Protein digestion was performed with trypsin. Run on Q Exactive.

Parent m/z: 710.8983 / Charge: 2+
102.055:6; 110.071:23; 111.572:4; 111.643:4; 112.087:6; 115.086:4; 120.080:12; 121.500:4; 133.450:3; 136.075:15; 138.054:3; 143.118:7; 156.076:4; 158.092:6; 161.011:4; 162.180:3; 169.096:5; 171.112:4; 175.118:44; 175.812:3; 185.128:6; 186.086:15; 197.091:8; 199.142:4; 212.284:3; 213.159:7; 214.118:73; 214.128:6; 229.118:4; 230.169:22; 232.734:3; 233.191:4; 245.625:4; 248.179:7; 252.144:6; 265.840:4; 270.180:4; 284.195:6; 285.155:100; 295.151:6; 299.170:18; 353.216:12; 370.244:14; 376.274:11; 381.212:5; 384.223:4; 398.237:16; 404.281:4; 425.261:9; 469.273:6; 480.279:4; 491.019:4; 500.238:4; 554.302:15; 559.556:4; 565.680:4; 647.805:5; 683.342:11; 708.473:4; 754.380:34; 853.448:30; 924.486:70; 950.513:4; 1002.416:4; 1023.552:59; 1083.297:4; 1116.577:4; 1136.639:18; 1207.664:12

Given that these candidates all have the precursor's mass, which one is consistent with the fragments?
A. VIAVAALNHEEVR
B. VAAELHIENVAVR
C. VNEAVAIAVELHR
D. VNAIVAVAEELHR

VNAIVAVAEELHR, labeled D. b and y ions that find a matching peak: 3 for A, 3 for B, 5 for C and 13 for D.

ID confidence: 99%
Assignments: immonium E (102.06), immonium H (110.07), immonium R-NH3 (112.09), int. VA-CO (143.12), y1-NH3 (158.09), int. VA (171.11), y1 (175.12), int. AI (185.13), int. NA (186.09), b2-NH3 (197.09), int. IV (213.16), b2 (214.12), int. VAV (270.18), int. AIV (284.20), b3 (285.16), y2-NH3 (295.15), int. NAI (299.17), a4 (370.24), b4-NH3 (381.21), b4 (398.24), y3 (425.26), b5-NH3 (480.28), y4 (554.30), y5 (683.34), y6 (754.38), y7 (853.45), y8 (924.49), y9 (1023.55), y10 (1136.64), y11 (1207.66)